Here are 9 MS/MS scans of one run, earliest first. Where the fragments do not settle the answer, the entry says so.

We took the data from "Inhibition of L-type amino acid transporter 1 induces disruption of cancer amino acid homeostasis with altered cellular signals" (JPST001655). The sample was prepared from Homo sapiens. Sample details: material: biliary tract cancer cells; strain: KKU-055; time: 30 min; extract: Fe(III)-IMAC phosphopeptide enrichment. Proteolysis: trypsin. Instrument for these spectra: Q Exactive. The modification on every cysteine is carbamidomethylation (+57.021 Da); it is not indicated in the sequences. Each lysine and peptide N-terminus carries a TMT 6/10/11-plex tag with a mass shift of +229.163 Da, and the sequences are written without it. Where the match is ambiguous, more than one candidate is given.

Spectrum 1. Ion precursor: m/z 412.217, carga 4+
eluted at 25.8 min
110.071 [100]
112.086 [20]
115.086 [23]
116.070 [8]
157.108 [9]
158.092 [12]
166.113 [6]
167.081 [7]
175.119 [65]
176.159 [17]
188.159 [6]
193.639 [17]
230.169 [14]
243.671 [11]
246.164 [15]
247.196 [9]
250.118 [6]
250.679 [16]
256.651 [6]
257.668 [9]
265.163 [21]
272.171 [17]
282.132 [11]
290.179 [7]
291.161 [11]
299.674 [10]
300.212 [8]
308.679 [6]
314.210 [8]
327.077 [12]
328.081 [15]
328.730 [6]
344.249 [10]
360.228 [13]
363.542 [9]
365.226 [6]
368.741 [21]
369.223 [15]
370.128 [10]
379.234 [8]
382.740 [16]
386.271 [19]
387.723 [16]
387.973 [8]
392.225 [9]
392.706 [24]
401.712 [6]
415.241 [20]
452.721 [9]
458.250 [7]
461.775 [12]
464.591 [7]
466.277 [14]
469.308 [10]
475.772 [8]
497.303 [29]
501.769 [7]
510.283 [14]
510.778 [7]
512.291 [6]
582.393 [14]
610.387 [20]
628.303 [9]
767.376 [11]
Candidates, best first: {"RQLHGES(ph)PTRR": "secure"}
What each peak is:
110.071: H immonium
112.086: R-NH3 immonium
157.108: y_1-H2O
158.092: y_1-NH3
166.113: y_2++
175.119: y_1
193.639: b_1++
230.169: tag ion
256.651: y_4-NH3++
257.668: b_2++
265.163: y_4++
299.674: y_5-H3PO4++
314.210: b_3++
382.740: b_4++
386.271: b_1
387.723: precursor-H3PO4++++
387.973: precursor-H3PO4++++ isotope
392.706: y_7-H3PO4++
415.241: y_3-NH3
475.772: b_6++
497.303: b_2-NH3
510.283: b_7-H3PO4++
512.291: y_4-NH3
610.387: b_3-NH3

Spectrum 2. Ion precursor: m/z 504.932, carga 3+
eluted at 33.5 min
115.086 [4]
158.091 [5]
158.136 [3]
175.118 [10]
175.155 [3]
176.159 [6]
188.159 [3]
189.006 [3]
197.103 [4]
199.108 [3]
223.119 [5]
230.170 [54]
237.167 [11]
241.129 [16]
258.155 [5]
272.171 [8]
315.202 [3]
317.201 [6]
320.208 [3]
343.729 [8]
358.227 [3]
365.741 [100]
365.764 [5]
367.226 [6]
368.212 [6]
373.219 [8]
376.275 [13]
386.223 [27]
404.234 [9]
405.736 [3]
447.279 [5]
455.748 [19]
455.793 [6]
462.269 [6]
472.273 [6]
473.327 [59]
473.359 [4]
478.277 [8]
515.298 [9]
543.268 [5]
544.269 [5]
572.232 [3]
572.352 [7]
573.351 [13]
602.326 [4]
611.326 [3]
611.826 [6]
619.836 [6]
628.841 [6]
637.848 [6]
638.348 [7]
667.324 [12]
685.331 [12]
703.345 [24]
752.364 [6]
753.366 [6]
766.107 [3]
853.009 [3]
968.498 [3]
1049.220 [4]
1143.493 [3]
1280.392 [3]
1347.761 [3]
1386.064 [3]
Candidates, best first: {"SS(ph)PSDTRPK": "favoured", "SSPS(ph)DTRPK": "outside chance"}
The site of the modification is ambiguous.
What each peak is, taking the likeliest candidate:
230.170: tag ion
237.167: y_2++
317.201: b_1
365.741: y_4++
376.275: y_1
386.223: b_2-H3PO4
472.273: precursor-H3PO4+++
473.327: y_2
515.298: y_7++
685.331: b_5-H3PO4

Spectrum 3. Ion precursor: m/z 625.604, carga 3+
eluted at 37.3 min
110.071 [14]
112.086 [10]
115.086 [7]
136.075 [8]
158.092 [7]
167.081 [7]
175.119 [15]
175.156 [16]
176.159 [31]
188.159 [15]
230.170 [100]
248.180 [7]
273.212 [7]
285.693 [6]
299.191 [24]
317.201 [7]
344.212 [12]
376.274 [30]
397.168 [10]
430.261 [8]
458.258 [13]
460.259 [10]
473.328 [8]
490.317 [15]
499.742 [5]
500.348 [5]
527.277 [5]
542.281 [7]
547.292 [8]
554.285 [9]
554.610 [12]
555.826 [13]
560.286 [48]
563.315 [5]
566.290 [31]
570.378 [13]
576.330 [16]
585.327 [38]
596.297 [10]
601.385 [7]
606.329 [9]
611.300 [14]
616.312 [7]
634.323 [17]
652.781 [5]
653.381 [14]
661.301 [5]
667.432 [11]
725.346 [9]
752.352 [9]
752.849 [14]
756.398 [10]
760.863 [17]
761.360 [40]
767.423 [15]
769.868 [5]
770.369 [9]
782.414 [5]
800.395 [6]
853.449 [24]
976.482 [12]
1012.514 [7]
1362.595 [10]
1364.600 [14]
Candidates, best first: {"NNS(ph)S(ph)CRNYNK": "probable"}
What each peak is:
112.086: R-NH3 immonium
136.075: Y immonium
230.170: tag ion
344.212: b_1
376.274: y_1
430.261: a_2
458.258: b_2
490.317: y_2
527.277: b_3-H3PO4
542.281: y_6++
653.381: y_3
767.423: y_4

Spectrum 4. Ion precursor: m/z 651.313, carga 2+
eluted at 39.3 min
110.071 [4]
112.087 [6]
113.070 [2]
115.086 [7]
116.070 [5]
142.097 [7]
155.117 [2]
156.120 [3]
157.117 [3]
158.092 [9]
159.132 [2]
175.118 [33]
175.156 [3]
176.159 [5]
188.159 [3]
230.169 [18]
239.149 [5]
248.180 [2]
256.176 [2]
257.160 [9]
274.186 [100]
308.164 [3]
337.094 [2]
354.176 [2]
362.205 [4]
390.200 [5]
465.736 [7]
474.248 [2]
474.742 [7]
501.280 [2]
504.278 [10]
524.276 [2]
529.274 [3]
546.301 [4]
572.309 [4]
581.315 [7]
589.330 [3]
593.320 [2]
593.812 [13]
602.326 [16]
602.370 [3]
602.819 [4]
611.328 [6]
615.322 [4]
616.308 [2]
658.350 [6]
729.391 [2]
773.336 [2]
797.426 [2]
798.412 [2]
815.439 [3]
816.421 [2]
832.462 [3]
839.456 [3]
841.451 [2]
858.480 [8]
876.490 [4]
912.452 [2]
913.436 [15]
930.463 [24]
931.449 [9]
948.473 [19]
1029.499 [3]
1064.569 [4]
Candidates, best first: {"CRS(ph)LSDVR": "favoured", "CRSLS(ph)DVR": "outside chance"}
The site of the modification is ambiguous.
What each peak is, taking the likeliest candidate:
112.087: R-NH3 immonium
158.092: y_1-NH3
175.118: y_1
230.169: tag ion
256.176: y_2-H2O
257.160: y_2-NH3
274.186: y_2
362.205: a_1
390.200: b_1
465.736: b_6-H3PO4++
529.274: b_2-NH3
546.301: b_2
589.330: y_5
602.326: precursor-H3PO4++
615.322: b_3-H3PO4
658.350: y_6-H3PO4
815.439: b_5-H3PO4
930.463: b_6-H3PO4

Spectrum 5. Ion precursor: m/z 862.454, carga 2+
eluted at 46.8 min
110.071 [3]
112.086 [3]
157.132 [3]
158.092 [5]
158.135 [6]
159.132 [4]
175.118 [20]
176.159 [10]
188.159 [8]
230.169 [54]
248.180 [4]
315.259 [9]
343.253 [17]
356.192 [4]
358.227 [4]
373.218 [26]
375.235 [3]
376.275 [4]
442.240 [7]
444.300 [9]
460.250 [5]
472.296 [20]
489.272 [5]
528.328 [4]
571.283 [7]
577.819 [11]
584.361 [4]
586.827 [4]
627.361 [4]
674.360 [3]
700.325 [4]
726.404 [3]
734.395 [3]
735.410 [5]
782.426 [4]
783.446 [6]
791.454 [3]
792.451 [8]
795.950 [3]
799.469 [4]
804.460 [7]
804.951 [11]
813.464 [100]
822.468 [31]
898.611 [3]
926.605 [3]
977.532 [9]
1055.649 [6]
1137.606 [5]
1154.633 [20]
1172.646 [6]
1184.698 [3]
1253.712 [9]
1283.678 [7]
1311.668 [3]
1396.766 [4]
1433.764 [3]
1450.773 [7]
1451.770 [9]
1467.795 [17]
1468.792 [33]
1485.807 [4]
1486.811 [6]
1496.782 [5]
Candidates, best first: {"LEPKEES(ph)PTR": "secure"}
What each peak is:
112.086: R-NH3 immonium
158.092: y_1-NH3
175.118: y_1
230.169: tag ion
315.259: a_1
343.253: b_1
356.192: y_3-NH3
373.218: y_3
442.240: y_4-H3PO4
444.300: a_2
472.296: b_2
528.328: b_5++
571.283: y_5-H3PO4
577.819: y_8-H3PO4++
584.361: int. EPK
627.361: b_7-H3PO4++
700.325: y_6-H3PO4
726.404: b_9-H3PO4++
813.464: precursor-H3PO4++
898.611: a_4
926.605: b_4
1055.649: b_5
1154.633: y_8-H3PO4
1184.698: b_6
1253.712: b_7-H3PO4
1283.678: y_9-H3PO4

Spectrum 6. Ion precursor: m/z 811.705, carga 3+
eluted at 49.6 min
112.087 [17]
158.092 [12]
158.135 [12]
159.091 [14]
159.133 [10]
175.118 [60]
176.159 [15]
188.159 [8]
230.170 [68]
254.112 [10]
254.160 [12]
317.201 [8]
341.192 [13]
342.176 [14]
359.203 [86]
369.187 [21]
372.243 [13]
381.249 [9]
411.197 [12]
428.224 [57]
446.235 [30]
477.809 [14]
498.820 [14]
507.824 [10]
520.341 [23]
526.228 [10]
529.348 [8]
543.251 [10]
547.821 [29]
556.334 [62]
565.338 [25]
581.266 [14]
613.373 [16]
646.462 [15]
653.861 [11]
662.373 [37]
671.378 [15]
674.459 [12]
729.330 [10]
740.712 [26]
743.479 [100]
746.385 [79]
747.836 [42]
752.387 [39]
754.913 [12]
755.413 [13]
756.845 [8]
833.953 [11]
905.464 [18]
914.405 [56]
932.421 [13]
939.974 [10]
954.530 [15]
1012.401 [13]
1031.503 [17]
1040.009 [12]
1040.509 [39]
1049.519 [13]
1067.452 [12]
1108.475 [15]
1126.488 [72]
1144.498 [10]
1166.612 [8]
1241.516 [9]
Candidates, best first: {"SKS(ph)PRDPDANWDS(ph)PSR": "secure"}
What each peak is:
112.087: R-NH3 immonium
158.092: y_1-NH3
159.091: W immonium
175.118: y_1
230.170: tag ion
254.160: int. PR
317.201: b_1
341.192: y_3-H2O
342.176: y_3-NH3
359.203: y_3
369.187: int. PRD
372.243: b_3-H3PO4++
428.224: y_4-H3PO4
498.820: b_5-H3PO4++
543.251: y_5-H3PO4
556.334: b_6-H3PO4++
581.266: int. PRDPD
646.462: a_2
662.373: b_8-H3PO4++
674.459: b_2
729.330: y_6-H3PO4
743.479: b_3-H3PO4
747.836: y_13-H3PO4++
754.913: b_10-H3PO4++
755.413: b_10-H3PO4++ isotope
905.464: b_12-H3PO4++
914.405: y_8-H3PO4
1126.488: y_10-H3PO4
1241.516: y_11-H3PO4

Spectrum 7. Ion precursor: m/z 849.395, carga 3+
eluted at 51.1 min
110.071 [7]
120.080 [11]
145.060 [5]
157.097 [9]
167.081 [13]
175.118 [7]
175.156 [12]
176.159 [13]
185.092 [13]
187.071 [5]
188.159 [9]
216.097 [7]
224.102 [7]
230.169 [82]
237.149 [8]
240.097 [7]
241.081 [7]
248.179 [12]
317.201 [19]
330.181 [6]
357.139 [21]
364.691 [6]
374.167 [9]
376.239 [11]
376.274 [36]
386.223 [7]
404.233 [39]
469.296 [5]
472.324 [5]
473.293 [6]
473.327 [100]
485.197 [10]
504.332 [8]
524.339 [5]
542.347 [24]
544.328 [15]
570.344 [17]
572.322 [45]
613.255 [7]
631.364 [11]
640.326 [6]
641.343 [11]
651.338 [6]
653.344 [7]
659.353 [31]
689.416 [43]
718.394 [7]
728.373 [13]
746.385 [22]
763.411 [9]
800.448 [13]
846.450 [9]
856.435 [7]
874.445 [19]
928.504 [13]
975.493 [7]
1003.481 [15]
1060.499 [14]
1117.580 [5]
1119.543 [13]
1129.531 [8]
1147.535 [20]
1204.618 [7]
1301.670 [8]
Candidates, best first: {"SSPASSQEGSPSGDQQFS(ph)PK": "secure"}
What each peak is:
120.080: F immonium
145.060: int. GS
157.097: int. SP-CO
167.081: int. SP-H2O
185.092: int. SP
187.071: int. EG
216.097: int. SQ
230.169: tag ion
317.201: b_1
357.139: int. PSGD
374.167: int. ASSQ
376.239: a_2
376.274: y_1
386.223: b_2-H2O
404.233: b_2
473.293: a_3
473.327: y_2
485.197: int. PSGDQ
542.347: y_3-H3PO4
544.328: a_4
572.322: b_4
613.255: int. PSGDQQ
640.326: y_3
641.343: b_5-H2O
651.338: y_10-H3PO4++
659.353: b_5
689.416: y_4-H3PO4
718.394: a_6
728.373: b_6-H2O
746.385: b_6
846.450: a_7
856.435: b_7-H2O
874.445: b_7
975.493: a_8
1003.481: b_8
1060.499: b_9
1117.580: y_8-H3PO4
1119.543: a_10
1129.531: b_10-H2O
1147.535: b_10
1204.618: y_9-H3PO4
1301.670: y_10-H3PO4

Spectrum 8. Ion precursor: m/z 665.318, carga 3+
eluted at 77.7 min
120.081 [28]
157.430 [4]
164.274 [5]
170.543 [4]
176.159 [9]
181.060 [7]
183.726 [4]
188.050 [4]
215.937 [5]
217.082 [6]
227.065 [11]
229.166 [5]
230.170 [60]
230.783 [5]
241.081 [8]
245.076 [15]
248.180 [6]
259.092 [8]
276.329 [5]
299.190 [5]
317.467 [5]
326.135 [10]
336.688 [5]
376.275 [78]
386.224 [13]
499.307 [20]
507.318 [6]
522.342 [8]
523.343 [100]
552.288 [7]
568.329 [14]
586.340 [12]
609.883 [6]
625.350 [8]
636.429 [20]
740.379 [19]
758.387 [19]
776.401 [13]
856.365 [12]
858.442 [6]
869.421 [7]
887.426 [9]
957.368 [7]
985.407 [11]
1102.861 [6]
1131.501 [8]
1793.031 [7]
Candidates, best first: {"S(ph)SLSGDEEDELFK": "favoured", "SS(ph)LSGDEEDELFK": "outside chance"}
The site of the modification is ambiguous.
What each peak is, taking the likeliest candidate:
120.081: F immonium
217.082: int. DE-CO
227.065: int. DE-H2O
230.170: tag ion
241.081: int. EE-H2O
245.076: int. DE
259.092: int. EE
376.275: y_1
386.224: b_2-H3PO4
499.307: b_3-H3PO4
523.343: y_2
586.340: b_4-H3PO4
636.429: y_3
758.387: b_6-H3PO4
856.365: b_6
887.426: b_7-H3PO4
985.407: b_7
1131.501: b_9-H3PO4

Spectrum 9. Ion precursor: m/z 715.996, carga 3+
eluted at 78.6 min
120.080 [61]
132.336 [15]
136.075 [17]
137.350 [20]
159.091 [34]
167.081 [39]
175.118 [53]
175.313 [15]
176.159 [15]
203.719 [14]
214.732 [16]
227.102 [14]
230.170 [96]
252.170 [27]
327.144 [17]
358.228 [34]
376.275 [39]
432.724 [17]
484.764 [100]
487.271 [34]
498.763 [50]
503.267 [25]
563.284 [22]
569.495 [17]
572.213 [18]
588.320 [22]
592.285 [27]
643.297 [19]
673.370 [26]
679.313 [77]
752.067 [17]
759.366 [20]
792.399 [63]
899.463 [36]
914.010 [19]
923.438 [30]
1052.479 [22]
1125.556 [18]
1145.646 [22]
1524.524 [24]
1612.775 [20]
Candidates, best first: {"QETELS(ph)PEMISSGSWR": "secure"}
What each peak is:
159.091: W immonium
175.118: y_1
230.170: tag ion
358.228: b_1
487.271: b_2
588.320: b_3
592.285: y_5
679.313: y_6
792.399: y_7
899.463: b_6-H3PO4
923.438: y_8
1052.479: y_9
1125.556: b_8-H3PO4